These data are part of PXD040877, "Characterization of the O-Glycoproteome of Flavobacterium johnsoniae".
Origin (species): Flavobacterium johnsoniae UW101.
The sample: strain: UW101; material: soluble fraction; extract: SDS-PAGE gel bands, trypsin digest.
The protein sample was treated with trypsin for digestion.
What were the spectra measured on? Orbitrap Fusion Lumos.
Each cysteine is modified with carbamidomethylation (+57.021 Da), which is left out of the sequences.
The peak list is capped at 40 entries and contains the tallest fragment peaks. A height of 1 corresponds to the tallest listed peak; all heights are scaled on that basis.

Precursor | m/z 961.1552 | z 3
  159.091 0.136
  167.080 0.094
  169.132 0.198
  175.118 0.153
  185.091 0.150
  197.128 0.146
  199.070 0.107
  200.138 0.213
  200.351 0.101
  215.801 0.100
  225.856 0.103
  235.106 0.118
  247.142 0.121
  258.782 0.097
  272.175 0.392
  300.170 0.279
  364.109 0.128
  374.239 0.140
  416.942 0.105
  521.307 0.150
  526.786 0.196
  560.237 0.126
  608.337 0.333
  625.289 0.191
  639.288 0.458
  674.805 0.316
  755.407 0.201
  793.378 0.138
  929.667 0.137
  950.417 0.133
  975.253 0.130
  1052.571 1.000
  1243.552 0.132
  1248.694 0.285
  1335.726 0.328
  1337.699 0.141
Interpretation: IWEM[Oxidation]LQEHGHAVVSPVPSLFSFNIK
Probability: 0.90
Mods: oxidation on M4
Chemical formula: C134H201N33O36S
Calculated monoisotopic mass: 2880.4633 Da
Precursor mass error: -6.8 ppm
Cleavages seen: 10 of 24
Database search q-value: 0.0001
Species: Flavobacterium johnsoniae
Neutral mass: 2880.444 Da
Peak labels: 1052.571 y9, 639.288 b10^2+, 272.175 a2, 608.337 y5, 1335.726 y12, 674.805 b11^2+, 1248.694 y11, 300.170 b2, 755.407 y6, 169.132 int PV-28, 526.786 y9^2+, 521.307 y4, 185.091 int SP, 197.128 int PV, 374.239 y3, 159.091 Imm-W, 235.106 int FS, 167.080 int SP-18